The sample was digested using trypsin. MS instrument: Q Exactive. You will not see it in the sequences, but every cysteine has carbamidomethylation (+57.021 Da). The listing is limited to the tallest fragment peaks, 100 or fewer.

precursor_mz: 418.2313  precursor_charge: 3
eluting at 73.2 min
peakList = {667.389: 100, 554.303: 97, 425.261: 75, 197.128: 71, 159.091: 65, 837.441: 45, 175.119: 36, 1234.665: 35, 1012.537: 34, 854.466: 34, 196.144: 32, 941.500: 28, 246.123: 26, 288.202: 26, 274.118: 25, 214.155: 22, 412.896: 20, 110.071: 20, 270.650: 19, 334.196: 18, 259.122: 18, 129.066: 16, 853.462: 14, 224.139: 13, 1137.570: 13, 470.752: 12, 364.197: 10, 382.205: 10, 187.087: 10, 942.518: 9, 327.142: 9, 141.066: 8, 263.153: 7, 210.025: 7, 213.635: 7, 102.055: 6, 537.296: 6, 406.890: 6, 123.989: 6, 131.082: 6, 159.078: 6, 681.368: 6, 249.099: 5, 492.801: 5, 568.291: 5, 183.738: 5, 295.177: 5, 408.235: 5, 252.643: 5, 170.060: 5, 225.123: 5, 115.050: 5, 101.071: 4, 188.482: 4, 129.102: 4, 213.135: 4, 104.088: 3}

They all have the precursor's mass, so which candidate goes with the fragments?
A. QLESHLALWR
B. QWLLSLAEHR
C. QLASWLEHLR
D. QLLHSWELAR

Answer: C
Totals of matched b and y ions: 1 for A, 2 for B, 9 for C and 1 for D.

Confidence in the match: high, 99%
Peak assignments: y1 at 175.12; y2 at 288.20; y3 at 425.26; y3 2+ at 213.14; y4 at 554.30; y5 at 667.39; y5 2+ at 334.20; y6 at 853.46; y7 2+ at 470.75; y3-NH3 at 408.24; b2-H2O at 224.14; b2-NH3 at 225.12; b3-H2O at 295.18; b4-H2O at 382.21; b5-H2O at 568.29; b6-H2O at 681.37; a1 at 101.07; a2 at 214.16; int. AS-CO at 131.08; int. AS-H2O at 141.07; int. AS at 159.08; int. SW-CO at 246.12; int. SW at 274.12; E immonium at 102.06; H immonium at 110.07; W immonium at 159.09